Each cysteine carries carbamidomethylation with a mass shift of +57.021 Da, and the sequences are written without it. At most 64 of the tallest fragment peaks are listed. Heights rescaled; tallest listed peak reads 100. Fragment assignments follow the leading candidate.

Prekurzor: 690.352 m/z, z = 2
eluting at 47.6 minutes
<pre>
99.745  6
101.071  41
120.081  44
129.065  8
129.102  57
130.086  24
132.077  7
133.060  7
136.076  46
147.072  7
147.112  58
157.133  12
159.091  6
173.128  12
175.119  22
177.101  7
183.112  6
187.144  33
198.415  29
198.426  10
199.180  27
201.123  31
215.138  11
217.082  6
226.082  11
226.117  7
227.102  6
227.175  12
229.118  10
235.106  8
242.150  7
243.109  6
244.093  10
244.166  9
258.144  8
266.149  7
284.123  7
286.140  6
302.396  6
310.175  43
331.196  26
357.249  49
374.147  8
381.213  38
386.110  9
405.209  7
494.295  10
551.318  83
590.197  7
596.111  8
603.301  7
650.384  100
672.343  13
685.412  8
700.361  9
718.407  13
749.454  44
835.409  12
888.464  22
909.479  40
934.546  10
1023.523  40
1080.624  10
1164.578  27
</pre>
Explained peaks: 101.071: imm Q, 129.102: y1-H2O, 130.086: y1-NH3, 136.076: imm Y, 147.112: y1, 201.123: a2, 229.118: b2, 235.106: int(AY), 242.150: int(GLA), 243.109: int(QN), 244.093: int(DQ), 310.175: y2, 374.147: int(NCV), 381.213: y3, 405.209: int(GLAY), 494.295: y4, 551.318: y5, 650.384: y6, 749.454: y7, 909.479: y8, 1023.523: y9
Peptide: IDQNCVVGLAYK - 0.99
Formula: C60H98N16O19S; Share of listed intensity explained: 56%; Cleavages seen: 10 of 11; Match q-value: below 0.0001; Observed mass: 1378.689 Da

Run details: Taxon: Schistosoma mansoni. Experimental condition: material: esophageal fragment of adult worm; time: adult, 45 days after mouse infection. The peptides come from proteins digested with trypsin. Instrument of acquisition: Q Exactive HF.